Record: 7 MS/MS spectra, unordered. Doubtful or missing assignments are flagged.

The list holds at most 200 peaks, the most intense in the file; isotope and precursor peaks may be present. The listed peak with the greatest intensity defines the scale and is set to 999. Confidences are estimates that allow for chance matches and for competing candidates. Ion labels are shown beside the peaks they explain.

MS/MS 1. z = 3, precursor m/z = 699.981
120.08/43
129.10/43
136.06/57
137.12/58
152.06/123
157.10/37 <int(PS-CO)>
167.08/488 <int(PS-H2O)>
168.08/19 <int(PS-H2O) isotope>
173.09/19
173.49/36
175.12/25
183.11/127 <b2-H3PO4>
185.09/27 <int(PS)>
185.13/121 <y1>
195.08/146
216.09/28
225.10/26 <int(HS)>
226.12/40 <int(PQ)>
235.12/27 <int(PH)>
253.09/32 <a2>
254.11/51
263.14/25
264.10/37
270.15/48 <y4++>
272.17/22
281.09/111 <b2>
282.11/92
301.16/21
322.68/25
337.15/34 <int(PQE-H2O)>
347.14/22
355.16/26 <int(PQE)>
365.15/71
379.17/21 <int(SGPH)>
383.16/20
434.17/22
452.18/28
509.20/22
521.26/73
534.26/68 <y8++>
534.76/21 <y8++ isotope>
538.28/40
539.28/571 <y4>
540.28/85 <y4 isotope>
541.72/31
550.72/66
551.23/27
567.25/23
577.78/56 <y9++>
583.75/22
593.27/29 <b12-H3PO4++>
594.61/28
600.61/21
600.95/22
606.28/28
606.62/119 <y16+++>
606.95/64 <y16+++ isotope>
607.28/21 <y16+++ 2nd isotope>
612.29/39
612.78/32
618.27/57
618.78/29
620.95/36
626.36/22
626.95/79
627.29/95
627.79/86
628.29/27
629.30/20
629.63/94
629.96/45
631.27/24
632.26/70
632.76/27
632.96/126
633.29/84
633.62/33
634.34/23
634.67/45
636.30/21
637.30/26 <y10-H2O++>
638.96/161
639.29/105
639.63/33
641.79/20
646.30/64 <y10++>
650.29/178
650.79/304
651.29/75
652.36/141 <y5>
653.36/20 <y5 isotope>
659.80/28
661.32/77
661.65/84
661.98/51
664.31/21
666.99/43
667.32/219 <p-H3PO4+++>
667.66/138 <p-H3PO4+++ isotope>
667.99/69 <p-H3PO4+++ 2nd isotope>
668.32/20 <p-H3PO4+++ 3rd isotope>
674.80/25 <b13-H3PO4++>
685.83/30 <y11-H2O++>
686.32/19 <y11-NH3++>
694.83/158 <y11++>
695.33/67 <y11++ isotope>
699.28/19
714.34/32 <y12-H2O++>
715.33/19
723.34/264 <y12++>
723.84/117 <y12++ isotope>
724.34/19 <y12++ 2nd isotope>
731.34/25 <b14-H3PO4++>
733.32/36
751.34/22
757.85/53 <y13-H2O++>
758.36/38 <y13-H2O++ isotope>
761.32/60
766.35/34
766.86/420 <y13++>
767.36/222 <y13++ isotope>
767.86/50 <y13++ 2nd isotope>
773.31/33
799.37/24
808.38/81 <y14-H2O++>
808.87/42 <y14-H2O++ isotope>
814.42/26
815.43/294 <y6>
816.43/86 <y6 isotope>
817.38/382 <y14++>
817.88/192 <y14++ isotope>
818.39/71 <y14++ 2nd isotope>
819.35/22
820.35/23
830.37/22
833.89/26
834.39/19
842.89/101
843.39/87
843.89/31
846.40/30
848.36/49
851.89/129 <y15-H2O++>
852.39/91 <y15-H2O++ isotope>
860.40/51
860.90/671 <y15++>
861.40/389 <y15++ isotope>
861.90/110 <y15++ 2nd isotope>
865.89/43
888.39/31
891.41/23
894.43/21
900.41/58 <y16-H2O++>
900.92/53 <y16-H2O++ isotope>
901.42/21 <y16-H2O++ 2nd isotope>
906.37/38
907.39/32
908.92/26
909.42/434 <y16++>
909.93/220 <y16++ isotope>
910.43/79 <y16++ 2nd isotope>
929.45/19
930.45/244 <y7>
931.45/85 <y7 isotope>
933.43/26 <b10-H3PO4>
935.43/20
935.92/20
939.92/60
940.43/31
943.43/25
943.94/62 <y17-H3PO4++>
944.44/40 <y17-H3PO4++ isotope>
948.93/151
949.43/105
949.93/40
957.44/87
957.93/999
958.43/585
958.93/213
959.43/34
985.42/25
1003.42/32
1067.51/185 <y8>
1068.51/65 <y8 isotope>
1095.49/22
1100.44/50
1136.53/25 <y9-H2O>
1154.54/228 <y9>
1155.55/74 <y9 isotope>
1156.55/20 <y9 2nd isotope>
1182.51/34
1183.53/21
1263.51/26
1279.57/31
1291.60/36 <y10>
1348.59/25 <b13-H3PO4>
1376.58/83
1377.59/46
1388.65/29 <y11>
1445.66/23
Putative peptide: LS(+79.97)PSTSGPHSHDYLPQER(+10.01)
ID confidence: 98%
Lower-ranked matches: -
Intensity explained: 55% | Cleavages seen: 14 of 17 | Taxon: Homo sapiens

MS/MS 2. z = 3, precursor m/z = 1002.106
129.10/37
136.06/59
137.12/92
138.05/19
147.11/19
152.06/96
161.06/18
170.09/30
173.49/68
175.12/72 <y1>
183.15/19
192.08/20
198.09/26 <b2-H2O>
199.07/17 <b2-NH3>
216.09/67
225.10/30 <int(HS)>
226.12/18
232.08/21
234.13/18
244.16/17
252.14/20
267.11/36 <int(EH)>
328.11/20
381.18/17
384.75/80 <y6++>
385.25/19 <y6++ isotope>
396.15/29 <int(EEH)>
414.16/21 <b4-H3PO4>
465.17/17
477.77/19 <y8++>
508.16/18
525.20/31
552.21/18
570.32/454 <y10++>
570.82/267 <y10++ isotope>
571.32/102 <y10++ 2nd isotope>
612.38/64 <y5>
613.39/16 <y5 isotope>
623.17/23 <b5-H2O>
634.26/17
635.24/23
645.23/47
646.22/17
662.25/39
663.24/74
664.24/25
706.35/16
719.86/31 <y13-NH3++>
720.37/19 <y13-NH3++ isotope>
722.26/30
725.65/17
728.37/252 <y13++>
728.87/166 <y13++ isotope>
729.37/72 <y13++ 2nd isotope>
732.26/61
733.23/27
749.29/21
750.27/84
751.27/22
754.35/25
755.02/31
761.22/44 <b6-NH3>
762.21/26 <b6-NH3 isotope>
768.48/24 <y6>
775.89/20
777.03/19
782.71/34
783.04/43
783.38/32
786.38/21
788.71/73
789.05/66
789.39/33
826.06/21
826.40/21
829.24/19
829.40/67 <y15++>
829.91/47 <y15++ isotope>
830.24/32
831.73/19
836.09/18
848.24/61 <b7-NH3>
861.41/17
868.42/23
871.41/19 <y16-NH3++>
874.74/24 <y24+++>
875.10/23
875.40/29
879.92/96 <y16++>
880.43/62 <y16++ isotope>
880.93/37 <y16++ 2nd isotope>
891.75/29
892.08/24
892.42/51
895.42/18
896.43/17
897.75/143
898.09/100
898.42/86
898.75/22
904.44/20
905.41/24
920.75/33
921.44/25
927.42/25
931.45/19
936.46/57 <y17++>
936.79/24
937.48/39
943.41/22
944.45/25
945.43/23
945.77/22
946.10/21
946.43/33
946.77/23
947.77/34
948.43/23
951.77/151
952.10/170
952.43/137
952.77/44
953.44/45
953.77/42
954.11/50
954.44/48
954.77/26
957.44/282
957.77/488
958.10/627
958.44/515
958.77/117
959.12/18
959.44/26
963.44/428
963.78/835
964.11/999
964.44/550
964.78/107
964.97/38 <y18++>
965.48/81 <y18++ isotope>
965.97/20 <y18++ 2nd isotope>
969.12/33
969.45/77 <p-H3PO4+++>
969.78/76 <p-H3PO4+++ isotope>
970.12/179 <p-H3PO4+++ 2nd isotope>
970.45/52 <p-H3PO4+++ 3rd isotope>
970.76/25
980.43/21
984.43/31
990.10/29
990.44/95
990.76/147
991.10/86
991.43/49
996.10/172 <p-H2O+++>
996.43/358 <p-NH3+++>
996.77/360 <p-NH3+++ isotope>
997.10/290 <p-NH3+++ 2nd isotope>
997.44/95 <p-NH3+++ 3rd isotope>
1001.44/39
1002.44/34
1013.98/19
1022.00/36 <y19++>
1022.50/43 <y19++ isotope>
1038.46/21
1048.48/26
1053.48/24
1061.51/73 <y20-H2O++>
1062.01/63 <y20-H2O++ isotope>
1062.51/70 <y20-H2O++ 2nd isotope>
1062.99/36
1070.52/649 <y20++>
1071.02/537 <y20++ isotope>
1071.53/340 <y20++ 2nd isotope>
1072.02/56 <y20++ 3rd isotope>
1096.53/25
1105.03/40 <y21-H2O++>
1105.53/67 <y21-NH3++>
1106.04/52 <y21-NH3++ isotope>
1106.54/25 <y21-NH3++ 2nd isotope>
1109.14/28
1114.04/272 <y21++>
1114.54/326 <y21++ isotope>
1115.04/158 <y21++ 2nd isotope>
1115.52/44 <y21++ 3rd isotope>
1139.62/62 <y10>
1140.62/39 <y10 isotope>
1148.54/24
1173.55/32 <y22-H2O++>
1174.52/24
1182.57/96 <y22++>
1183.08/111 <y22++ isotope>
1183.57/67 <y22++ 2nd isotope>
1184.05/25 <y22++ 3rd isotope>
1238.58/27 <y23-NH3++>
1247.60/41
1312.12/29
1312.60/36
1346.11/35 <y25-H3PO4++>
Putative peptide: QSS(+79.97)EEHSPNGLTSDNSDGQGERPLNLR
ID confidence: 65%
Lower-ranked matches: QS(+79.97)SEEHSPNGLTSDNSDGQGERPLNLR, probability 30%
Too few site-determining ions to place the modification firmly.
Taxon: Homo sapiens

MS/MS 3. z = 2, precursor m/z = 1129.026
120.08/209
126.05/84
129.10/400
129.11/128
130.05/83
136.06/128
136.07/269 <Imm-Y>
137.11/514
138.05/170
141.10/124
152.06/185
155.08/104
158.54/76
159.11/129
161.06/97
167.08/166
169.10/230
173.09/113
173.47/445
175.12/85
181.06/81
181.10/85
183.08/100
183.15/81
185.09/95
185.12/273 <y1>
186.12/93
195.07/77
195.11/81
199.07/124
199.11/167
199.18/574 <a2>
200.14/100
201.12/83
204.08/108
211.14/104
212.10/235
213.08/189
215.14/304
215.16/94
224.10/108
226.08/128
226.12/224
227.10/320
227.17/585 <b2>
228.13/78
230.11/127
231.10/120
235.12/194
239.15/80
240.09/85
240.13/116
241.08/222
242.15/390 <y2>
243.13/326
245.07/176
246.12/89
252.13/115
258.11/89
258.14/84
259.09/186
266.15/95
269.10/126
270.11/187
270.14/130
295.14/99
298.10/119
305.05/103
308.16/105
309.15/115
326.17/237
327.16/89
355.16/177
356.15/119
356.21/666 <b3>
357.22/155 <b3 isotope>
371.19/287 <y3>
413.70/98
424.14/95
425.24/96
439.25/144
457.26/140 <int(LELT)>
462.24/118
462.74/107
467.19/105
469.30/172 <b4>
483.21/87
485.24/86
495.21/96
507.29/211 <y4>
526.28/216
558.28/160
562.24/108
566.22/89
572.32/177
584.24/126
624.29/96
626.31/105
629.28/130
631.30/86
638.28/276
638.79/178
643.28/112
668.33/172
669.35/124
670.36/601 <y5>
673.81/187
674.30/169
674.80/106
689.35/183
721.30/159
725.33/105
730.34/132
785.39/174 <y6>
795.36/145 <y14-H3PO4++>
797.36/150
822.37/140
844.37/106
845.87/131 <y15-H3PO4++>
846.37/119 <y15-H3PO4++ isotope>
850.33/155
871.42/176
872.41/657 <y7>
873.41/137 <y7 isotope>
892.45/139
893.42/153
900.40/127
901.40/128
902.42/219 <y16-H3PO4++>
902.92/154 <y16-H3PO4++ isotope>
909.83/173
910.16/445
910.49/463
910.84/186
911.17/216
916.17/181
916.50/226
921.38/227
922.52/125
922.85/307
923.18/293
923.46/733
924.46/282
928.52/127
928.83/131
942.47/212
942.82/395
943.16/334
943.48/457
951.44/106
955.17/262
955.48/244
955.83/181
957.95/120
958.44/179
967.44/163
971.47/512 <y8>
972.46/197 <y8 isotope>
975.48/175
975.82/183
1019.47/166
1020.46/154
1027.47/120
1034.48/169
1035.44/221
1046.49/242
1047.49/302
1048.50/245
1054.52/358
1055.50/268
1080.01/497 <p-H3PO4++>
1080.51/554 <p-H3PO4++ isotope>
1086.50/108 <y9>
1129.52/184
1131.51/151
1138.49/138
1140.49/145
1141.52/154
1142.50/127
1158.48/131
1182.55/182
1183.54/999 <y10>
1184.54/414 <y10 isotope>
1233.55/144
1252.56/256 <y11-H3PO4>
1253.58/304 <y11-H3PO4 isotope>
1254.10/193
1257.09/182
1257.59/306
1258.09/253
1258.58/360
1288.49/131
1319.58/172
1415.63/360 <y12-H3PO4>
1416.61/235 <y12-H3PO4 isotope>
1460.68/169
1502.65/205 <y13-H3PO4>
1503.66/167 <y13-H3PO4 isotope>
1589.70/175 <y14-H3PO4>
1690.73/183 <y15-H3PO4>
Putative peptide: LLELTSSYS(+79.97)PDVSDYK(+8.01)EGR(+10.01)
ID confidence: 98%
Lower-ranked matches: -
Intensity explained: 28% | Cleavages seen: 13 of 18 | Taxon: Homo sapiens

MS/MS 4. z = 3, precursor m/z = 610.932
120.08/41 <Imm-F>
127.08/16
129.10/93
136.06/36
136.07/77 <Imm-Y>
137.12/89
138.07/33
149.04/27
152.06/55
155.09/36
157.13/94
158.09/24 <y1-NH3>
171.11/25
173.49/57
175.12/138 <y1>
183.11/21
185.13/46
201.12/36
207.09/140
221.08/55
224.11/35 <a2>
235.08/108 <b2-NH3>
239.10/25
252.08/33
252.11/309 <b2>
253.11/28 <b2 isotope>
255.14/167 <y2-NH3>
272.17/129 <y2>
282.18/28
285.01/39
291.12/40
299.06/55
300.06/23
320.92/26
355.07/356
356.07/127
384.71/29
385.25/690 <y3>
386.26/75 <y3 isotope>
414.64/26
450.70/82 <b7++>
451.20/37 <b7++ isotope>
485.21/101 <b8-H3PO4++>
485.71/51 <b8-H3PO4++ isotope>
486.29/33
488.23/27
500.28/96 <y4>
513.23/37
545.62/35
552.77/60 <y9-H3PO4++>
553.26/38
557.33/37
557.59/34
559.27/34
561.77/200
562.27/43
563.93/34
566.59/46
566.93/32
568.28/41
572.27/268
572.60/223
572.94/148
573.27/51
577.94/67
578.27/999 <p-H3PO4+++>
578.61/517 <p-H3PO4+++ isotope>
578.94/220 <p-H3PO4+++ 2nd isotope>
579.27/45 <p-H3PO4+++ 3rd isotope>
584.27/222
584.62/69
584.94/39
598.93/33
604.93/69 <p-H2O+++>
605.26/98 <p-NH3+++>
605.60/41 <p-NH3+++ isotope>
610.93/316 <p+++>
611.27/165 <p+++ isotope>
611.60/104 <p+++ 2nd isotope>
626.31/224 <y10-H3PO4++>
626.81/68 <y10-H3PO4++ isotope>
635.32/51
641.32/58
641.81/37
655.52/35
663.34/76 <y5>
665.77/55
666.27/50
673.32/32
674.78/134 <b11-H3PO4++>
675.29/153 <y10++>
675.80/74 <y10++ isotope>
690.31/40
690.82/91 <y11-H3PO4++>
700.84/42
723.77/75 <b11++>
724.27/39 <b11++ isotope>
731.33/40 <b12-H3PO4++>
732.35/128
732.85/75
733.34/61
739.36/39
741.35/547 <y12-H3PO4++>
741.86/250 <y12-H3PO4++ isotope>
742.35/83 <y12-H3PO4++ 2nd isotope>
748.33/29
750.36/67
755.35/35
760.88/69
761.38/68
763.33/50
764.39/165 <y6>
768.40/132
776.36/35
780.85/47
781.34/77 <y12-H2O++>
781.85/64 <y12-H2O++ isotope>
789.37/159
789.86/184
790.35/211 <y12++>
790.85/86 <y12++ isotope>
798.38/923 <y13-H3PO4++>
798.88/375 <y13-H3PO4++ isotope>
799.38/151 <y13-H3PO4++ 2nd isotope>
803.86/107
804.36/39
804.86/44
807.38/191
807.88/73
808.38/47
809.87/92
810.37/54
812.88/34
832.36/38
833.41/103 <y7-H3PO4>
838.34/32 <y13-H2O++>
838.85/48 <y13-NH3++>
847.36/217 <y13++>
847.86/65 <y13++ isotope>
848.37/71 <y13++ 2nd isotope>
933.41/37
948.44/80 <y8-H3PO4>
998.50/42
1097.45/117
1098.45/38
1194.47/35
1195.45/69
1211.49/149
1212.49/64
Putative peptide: HNTEFRDS(+79.97)TYDLPR
ID confidence: 99%
Lower-ranked matches: -
Intensity explained: 60% | Cleavages seen: 10 of 13 | Taxon: Homo sapiens

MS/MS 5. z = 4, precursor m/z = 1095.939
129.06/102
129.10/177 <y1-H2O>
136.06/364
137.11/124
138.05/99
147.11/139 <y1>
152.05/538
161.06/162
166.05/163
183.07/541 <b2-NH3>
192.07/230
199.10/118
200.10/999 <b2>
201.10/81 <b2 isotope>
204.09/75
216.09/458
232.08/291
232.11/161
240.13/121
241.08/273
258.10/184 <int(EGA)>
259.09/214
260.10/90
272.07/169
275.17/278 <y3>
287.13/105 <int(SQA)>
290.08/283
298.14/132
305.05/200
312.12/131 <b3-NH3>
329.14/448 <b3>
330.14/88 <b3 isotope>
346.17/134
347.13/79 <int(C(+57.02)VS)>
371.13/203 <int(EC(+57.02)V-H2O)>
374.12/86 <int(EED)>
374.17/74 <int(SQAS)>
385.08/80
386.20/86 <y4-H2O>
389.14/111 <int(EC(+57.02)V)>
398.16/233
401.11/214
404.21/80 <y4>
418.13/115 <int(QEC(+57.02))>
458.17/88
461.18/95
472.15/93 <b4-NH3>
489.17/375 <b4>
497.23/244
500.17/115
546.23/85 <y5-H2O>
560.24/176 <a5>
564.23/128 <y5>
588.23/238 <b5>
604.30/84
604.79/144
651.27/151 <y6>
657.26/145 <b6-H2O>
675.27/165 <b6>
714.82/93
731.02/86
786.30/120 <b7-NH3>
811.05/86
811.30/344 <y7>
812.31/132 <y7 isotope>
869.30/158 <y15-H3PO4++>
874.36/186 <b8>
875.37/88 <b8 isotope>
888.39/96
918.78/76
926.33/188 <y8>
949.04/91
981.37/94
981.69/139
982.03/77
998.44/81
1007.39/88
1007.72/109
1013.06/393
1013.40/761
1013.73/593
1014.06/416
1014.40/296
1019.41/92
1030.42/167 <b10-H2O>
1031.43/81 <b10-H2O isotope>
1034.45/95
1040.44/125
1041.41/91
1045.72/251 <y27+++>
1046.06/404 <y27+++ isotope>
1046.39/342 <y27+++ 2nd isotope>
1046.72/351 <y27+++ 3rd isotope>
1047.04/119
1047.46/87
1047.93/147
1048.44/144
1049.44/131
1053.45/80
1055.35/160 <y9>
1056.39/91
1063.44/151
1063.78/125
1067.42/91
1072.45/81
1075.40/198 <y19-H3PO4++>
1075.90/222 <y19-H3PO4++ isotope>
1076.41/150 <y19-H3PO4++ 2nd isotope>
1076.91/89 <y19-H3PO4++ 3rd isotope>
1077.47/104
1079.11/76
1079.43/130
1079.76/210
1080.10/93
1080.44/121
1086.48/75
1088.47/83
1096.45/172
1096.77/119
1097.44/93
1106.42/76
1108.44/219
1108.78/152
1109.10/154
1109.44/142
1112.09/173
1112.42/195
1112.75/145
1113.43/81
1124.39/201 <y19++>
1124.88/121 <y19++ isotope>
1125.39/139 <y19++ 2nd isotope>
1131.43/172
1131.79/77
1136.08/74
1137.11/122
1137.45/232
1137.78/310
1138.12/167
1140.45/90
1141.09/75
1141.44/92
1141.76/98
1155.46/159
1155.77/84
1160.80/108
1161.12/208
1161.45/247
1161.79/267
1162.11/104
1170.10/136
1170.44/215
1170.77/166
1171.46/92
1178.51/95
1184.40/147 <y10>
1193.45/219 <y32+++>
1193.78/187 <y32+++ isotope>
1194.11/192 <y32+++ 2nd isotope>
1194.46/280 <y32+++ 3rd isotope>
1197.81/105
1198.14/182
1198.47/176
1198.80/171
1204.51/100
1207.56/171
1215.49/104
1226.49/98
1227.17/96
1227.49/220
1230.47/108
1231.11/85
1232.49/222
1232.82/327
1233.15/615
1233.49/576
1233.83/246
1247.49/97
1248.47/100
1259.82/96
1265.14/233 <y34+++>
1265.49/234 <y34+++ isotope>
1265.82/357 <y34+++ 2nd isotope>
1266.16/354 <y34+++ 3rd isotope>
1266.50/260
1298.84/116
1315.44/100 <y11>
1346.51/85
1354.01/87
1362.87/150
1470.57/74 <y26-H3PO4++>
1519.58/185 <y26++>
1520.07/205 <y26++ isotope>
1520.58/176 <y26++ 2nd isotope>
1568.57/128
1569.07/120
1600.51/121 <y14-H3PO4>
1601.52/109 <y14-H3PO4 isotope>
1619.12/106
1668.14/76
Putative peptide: AQEC(+57.02)VSQASSPTPPHGYAHQPALMHSES(+79.97)MEEDC(+57.02)SC(+57.02)EGAK
ID confidence: 50%
Lower-ranked matches: AQEC(+57.02)VSQASSPTPPHGYAHQPALMHS(+79.97)ESMEEDC(+57.02)SC(+57.02)EGAK, probability 45%
Too few site-determining ions to place the modification firmly.
Taxon: Homo sapiens

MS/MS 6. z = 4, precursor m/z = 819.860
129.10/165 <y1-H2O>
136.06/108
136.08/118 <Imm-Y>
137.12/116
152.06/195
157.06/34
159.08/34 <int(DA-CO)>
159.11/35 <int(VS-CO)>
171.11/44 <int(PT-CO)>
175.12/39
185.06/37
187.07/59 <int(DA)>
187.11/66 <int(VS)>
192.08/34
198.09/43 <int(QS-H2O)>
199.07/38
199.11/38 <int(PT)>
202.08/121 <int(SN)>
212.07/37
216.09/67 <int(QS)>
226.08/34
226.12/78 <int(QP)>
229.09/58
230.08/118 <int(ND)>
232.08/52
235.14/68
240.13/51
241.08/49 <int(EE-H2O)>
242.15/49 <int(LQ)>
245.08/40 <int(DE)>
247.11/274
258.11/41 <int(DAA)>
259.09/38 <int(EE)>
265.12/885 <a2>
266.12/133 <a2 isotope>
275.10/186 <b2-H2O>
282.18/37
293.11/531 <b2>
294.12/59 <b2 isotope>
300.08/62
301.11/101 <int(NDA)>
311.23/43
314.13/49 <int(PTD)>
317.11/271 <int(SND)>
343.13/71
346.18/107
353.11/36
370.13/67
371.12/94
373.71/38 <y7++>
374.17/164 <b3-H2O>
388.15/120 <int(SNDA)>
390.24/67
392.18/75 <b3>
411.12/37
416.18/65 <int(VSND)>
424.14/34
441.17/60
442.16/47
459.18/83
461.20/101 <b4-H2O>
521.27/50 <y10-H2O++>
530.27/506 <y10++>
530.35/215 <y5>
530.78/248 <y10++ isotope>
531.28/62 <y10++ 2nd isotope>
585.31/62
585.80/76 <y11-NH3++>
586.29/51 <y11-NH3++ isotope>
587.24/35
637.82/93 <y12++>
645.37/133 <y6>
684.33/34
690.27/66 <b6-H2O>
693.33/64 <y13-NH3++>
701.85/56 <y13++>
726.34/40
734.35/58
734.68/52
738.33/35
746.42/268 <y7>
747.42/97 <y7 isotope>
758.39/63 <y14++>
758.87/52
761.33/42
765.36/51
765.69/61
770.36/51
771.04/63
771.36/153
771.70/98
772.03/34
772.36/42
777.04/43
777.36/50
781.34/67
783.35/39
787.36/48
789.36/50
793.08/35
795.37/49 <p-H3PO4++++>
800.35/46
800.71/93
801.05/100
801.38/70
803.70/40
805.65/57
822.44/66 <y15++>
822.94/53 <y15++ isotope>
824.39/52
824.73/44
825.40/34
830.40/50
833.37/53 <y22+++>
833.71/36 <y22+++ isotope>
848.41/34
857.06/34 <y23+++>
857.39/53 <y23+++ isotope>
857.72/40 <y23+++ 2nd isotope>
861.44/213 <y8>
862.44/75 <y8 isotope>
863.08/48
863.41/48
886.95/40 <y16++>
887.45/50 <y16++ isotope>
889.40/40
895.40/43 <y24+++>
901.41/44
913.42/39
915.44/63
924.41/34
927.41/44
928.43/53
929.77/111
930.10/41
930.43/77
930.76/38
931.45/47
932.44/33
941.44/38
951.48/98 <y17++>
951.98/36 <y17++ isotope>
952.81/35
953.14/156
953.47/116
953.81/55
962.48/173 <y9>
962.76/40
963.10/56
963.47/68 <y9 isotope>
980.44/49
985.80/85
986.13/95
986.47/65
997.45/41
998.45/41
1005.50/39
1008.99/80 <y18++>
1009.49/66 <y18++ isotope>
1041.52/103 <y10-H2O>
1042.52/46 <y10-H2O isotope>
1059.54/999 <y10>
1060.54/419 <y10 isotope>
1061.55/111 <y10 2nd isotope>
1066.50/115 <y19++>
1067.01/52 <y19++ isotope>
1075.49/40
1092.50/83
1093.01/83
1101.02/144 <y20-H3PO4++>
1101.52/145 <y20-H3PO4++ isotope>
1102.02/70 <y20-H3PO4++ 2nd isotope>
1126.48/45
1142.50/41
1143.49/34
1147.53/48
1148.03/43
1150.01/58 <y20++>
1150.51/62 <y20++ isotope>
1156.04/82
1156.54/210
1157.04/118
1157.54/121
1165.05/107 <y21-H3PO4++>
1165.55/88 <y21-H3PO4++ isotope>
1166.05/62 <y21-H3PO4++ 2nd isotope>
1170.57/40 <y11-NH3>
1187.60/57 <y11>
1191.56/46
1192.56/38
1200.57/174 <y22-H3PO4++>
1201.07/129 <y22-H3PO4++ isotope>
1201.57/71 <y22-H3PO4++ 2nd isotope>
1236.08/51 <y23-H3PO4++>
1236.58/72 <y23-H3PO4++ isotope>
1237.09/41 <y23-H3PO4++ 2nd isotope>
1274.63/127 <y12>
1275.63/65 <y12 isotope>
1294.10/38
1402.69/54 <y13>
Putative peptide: EYVSNDAAQS(+79.97)DDEEKLQSQPTDTDGGRLK
ID confidence: 99%
Lower-ranked matches: -
Intensity explained: 62% | Cleavages seen: 21 of 28 | Taxon: Homo sapiens

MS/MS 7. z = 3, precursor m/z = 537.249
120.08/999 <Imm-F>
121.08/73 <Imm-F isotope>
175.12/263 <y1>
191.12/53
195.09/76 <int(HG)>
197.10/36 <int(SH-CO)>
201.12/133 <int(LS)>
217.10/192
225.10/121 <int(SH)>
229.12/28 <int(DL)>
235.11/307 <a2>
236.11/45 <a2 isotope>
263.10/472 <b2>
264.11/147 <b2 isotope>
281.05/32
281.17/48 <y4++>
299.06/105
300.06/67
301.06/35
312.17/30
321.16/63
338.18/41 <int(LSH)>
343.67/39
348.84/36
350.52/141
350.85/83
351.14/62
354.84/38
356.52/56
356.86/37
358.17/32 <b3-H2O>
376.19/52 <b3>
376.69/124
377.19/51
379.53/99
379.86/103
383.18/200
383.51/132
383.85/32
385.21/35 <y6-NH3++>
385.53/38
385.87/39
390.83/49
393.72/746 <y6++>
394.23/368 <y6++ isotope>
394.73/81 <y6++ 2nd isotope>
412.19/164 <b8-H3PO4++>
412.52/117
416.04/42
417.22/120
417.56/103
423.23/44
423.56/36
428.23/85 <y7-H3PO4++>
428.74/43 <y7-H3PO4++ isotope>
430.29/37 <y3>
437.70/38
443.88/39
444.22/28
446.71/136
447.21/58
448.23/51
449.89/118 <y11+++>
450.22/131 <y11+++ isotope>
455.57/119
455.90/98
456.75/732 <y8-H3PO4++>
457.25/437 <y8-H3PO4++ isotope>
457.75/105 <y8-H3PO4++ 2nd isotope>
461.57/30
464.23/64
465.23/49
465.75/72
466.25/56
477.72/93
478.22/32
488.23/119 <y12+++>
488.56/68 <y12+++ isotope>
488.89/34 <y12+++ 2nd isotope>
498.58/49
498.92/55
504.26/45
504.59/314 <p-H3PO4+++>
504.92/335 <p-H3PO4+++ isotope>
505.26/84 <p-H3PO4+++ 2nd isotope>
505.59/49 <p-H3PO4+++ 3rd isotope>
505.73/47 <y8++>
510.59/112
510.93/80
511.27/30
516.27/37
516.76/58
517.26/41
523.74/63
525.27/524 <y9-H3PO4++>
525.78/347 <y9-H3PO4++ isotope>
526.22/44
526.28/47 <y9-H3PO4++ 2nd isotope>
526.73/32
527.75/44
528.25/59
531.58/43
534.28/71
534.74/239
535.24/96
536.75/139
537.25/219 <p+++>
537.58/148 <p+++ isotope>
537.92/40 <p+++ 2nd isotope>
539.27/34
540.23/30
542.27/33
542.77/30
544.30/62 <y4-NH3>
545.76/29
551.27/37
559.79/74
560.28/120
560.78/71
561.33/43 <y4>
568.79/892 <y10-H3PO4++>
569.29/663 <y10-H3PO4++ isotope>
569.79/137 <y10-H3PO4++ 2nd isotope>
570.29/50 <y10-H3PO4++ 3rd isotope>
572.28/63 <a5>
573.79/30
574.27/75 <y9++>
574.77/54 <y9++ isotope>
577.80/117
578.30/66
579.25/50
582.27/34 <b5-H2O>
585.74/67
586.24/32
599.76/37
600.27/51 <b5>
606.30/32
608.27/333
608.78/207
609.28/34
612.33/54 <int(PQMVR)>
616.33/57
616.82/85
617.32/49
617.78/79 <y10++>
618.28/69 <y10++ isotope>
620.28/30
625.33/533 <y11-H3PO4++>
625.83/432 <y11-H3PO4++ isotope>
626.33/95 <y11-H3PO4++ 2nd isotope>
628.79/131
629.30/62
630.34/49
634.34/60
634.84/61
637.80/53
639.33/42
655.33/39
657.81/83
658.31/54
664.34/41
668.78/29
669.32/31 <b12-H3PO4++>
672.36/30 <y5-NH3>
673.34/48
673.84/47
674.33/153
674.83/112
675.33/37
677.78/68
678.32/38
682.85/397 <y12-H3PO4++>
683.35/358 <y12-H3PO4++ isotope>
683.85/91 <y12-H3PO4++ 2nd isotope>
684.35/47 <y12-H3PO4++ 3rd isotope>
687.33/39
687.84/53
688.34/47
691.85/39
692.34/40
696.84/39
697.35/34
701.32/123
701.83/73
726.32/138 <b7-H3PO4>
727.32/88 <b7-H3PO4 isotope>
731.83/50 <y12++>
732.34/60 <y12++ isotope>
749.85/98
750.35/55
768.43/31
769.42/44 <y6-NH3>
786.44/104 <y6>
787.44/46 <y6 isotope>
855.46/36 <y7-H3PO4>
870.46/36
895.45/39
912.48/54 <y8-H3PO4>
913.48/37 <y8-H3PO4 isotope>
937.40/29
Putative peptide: FDLSHGS(+79.97)PQMVRR
ID confidence: 99%
Lower-ranked matches: -
Intensity explained: 61% | Cleavages seen: 9 of 12 | Taxon: Homo sapiens

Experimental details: Species: Homo sapiens. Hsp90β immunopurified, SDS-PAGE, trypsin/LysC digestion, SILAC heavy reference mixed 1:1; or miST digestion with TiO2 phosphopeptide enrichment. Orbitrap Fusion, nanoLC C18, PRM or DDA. Measured on Orbitrap Fusion.